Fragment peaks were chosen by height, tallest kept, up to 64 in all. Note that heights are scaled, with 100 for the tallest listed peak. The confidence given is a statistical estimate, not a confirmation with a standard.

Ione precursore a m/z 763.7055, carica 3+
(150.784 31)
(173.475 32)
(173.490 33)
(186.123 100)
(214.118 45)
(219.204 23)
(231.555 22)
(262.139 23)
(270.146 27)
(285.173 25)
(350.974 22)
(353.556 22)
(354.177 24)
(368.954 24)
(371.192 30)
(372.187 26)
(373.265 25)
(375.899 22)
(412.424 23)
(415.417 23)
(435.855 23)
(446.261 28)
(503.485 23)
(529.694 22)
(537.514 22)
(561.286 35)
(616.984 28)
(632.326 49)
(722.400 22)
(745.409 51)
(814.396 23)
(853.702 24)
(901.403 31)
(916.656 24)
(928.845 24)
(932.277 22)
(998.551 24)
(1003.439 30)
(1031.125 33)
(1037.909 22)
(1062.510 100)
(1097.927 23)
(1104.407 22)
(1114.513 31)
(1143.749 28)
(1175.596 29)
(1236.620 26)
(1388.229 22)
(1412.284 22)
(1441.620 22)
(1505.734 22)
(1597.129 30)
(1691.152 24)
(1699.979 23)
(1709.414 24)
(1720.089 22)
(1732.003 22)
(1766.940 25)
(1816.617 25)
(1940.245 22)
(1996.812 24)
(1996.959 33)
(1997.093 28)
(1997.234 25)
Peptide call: NVASISAGNDNAIGEMIADALDK (90%)
Mods: none; Elemental formula: C94H157N27O37S; Error: -0.3 ppm; Matched intensity: 32%; Bonds covered: 10 of 22; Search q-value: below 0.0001; Observed mass: 2288.095 Da; Stretches of unproven order: N1-V2, A3-S4, I5-N9, D10-A12, G14-M16, A20-L21, D22-K23
Annotation: {"a2": 186.12, "b2": 214.12, "y2": 262.14, "b4-H2O": 354.18, "internal-AIGE": 371.19, "b4": 372.19, "y4": 446.26, "y5": 561.29, "y6": 632.33, "y7": 745.41, "b9": 814.40, "y10": 1062.51, "b12": 1114.51, "y11": 1175.60}

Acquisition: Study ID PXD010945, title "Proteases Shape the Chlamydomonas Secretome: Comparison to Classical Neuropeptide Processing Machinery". The sample analysed here came from Chlamydomonas reinhardtii. Conditions of this sample: material: soluble secretome of mating gametes; extract: SDS-PAGE gel slice, tryptic digest. Enzyme used for proteolysis: trypsin. MS/MS acquired on Orbitrap Fusion.